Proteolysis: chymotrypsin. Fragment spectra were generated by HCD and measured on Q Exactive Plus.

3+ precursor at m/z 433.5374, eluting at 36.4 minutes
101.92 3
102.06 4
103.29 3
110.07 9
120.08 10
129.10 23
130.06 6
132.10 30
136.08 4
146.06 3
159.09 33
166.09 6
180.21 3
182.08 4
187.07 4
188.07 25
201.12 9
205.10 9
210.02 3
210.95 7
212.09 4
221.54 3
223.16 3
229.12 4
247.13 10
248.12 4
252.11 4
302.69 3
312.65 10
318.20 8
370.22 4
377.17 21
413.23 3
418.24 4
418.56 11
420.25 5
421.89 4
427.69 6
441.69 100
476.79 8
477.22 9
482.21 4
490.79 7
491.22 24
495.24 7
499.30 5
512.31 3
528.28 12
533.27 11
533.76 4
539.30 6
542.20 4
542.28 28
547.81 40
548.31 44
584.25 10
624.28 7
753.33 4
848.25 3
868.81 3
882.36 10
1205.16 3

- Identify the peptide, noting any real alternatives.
  * RSNHEEEVADL (confidence 99%)

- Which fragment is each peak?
  imm E (102.06) | imm H (110.07) | y1+ (132.10) | y2-H2O+ (229.12) | y2+ (247.13) | b4++ (248.12) | b5++ (312.65) | b6++ (377.17) | b7++ (441.69) | b4-H2O+ (477.22) | b8-H2O++ (482.21) | b8++ (491.22) | b4+ (495.24) | b10++ (584.25) | b5+ (624.28) | b6+ (753.33) | b7+ (882.36)

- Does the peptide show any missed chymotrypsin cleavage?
  It has none.

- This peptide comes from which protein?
  Neurofilament medium polypeptide (NEFM, P07197), residues 235 to 245.